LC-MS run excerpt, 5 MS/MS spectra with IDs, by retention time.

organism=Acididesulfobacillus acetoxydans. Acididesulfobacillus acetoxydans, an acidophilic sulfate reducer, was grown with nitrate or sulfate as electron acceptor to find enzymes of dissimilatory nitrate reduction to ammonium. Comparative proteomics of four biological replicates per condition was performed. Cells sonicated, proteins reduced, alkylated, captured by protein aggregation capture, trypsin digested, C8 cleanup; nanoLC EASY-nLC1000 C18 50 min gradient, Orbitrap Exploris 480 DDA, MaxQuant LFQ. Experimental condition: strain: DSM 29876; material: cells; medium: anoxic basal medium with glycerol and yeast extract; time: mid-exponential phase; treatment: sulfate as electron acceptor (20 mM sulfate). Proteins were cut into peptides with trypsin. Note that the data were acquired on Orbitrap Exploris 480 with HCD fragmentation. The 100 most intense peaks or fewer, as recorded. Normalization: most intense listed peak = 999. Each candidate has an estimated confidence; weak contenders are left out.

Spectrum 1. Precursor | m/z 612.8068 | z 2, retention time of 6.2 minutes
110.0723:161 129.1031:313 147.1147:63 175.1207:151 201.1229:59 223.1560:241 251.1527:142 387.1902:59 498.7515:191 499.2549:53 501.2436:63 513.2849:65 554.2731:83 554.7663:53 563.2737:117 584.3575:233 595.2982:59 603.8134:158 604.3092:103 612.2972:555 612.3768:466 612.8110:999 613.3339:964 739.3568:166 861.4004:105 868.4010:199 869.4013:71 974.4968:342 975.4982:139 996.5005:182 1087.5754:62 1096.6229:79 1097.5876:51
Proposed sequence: VEKETHYYR
Estimated probability: 99%
Modified residues: none
Interpreted peaks: parent++ 612.8110, y6 868.4010, y7++ 498.7515, y7 996.5005, y5 739.3568, imm(H) 110.0723, y1 175.1207, y8++ 563.2737, y8-H2O++ 554.2731, y6 isotope 869.4013, y3 501.2436, internal-EKE 387.1902, a2 201.1229, y7++ isotope 499.2549

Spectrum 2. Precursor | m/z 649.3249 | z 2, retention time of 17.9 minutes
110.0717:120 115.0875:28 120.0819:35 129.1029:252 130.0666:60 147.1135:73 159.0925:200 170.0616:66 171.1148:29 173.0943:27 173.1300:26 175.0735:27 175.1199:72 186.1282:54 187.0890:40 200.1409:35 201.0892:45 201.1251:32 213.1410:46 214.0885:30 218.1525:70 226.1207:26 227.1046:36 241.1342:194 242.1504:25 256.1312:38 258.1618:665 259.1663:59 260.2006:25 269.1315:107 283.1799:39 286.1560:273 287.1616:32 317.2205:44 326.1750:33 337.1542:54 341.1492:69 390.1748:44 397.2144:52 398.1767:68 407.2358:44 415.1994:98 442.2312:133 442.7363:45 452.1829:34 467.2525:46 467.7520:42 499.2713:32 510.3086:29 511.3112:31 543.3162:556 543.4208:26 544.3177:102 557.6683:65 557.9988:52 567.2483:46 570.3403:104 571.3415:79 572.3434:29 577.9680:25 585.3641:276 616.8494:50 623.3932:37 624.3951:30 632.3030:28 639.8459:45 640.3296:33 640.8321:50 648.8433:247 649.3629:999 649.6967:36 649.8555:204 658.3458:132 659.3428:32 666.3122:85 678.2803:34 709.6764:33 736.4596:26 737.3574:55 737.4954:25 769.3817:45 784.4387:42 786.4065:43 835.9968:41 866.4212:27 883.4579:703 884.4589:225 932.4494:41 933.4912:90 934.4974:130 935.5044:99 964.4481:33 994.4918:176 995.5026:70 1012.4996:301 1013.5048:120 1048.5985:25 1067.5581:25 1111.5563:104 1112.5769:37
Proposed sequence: WVEPQDPEVAK
Estimated probability: 99%
Modified residues: none
Interpreted peaks: y8 883.4579, a2 258.1618, y5 543.3162, y9 1012.4996, b2 286.1560, y1-H2O 129.1029, y8 isotope 884.4589, imm(W) 159.0925, y9-H2O 994.4918, y8++ 442.2312, y6 658.3458, y9 isotope 1013.5048, y5 isotope 544.3177, b3 415.1994, internal-PQDPEV 666.3122, y1 147.1135, y9-H2O isotope 995.5026, y2 218.1525, internal-PQD 341.1492, a2 isotope 259.1663, parent-H2O++ isotope 640.8321, y8++ isotope 442.7363, y7-NH3 769.3817, y3 317.2205, y7 786.4065, internal-EP 227.1046, y2-H2O 200.1409, internal-VEP 326.1750, parent-H2O++ 640.3296, b2 isotope 287.1616, y2-NH3 201.1251, internal-VA 171.1148, y8-NH3 866.4212, internal-PQ 226.1207

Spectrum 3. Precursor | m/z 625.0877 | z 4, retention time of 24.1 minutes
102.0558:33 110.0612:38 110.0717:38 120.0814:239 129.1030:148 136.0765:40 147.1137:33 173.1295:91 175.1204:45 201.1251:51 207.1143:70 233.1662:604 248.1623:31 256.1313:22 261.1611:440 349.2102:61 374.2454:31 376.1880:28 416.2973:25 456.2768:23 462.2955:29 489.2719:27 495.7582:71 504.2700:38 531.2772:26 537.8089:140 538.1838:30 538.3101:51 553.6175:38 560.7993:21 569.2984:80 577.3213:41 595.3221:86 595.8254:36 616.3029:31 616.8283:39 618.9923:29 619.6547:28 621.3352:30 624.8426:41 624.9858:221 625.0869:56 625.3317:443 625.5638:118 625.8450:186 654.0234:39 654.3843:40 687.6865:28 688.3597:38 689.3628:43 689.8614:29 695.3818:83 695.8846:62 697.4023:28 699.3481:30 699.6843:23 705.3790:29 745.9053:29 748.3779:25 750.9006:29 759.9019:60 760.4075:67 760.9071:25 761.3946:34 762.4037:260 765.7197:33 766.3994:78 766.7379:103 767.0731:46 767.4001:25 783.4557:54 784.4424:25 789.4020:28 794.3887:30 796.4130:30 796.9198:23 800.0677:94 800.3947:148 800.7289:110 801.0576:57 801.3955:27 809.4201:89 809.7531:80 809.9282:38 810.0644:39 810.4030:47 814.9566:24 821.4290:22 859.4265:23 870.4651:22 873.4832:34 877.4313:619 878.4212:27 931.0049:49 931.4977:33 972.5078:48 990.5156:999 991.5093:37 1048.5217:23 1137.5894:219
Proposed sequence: GGQGKVEITHILEEGKGEFAGKGR
Estimated probability: 90%
Modified residues: none
Interpreted peaks: b10-NH3 990.5156, imm(F) 120.0814, b15-NH3++ 766.3994, b10-NH3++ 495.7582, parent++++ 625.0869, y1 175.1204, y13++ 689.3628, imm(H) 110.0717, b10++ 504.2700, imm(E) 102.0558, y13++ isotope 689.8614, y14++ 745.9053, y8 821.4290, b9 870.4651, b11++ 560.7993
Another precursor seems to contribute: IFLDGQDITTK, 2+, precursor 625.84. Ions: y1 147.1137, y2 248.1623, b2 261.1611, y3 349.2102, b3 374.2454, y4 462.2955, b4 489.2719, y5 577.3213, y6 705.3790, y7 762.4037, y8 877.4313, y10 1137.5894

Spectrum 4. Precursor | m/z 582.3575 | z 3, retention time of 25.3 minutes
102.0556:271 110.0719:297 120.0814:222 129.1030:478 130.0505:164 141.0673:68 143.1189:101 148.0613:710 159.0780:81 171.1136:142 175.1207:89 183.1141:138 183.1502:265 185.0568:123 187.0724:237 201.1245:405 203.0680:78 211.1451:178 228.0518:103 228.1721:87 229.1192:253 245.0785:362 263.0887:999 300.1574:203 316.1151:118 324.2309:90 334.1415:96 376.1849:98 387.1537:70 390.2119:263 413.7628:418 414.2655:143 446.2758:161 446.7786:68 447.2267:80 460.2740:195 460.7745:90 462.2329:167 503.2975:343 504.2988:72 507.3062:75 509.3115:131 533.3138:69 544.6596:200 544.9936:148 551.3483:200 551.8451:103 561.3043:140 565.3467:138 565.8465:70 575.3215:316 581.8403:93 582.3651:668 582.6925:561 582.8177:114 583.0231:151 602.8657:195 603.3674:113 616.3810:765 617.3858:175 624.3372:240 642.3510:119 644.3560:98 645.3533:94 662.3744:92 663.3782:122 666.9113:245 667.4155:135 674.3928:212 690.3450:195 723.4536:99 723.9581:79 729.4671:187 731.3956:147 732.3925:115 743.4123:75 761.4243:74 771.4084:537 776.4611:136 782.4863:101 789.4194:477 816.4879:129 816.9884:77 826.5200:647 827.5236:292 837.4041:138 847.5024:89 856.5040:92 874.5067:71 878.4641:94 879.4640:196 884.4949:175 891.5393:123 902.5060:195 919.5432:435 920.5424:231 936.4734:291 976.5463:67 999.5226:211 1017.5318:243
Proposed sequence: LGELKALGHPILLGASR
Estimated probability: 99%
Modified residues: none
Interpreted peaks: y6 616.3810, y8 826.5200, b9 919.5432, y8++ 413.7628, y5 503.2975, imm(H) 110.0719, y8 isotope 827.5236, imm(E) 102.0556, y4 390.2119, y13++ 666.9113, b9 isotope 920.5424, b3 300.1574, y16+++ 544.6596, b9-NH3 902.5060, b9++ 460.2740, y12++ 602.8657, y7 729.4671, y6 isotope 617.3858, y16+++ isotope 544.9936, y8++ isotope 414.2655, b2 171.1136, b11++ 565.3467, y13++ isotope 667.4155, y16++ 816.4879, y12++ isotope 603.3674, a2 143.1189, b8 782.4863, y14++ 723.4536, b9++ isotope 460.7745, internal-PIL 324.2309, y1 175.1207, y14++ isotope 723.9581, y16++ isotope 816.9884, y5 isotope 504.2988, b11++ isotope 565.8465
Another precursor seems to contribute: EVVKADFLDE, 2+, precursor 582.80. Ions: y1 148.0613, b2 229.1192, y2 263.0887, b6 642.3510, b7 789.4194, y7 837.4041, y8 936.4734, b9 1017.5318

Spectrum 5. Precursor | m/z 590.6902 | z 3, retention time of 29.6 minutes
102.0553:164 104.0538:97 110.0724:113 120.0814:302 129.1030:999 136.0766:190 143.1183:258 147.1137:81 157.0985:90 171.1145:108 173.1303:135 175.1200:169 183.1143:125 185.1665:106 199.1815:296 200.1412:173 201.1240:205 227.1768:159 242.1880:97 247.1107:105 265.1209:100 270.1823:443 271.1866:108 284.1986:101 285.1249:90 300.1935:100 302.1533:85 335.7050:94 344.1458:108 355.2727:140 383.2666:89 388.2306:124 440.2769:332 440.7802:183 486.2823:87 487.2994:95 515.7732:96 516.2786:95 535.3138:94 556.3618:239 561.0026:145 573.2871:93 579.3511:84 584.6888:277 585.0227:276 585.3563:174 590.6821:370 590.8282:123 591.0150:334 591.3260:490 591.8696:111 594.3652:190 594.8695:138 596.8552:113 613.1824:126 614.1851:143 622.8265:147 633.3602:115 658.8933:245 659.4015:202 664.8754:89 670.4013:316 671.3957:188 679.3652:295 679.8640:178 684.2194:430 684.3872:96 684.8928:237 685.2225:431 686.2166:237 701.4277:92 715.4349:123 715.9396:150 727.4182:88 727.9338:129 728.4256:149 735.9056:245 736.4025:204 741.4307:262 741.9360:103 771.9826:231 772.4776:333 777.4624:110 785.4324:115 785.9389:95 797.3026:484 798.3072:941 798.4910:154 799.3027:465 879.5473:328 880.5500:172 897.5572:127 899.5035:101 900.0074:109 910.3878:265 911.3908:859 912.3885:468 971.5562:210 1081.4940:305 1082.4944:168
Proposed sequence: QVLLEYLLKNPGKVR
Estimated probability: 90%
Modified residues: none
Interpreted peaks: y13++ isotope 772.4776, y6 670.4013, parent-H2O+++ 584.6888, parent-H2O+++ isotope 585.0227, y11++ 658.8933, y5 556.3618, b12++ 684.8928, y13++ 771.9826, imm(Y) 136.0766, y10++ 594.3652, parent-H2O+++ 2nd isotope 585.3563, a2 200.1412, y1 175.1200, imm(E) 102.0553, y7 798.4910, y12++ isotope 715.9396, y10++ isotope 594.8695, y12++ 715.4349, y6++ 335.7050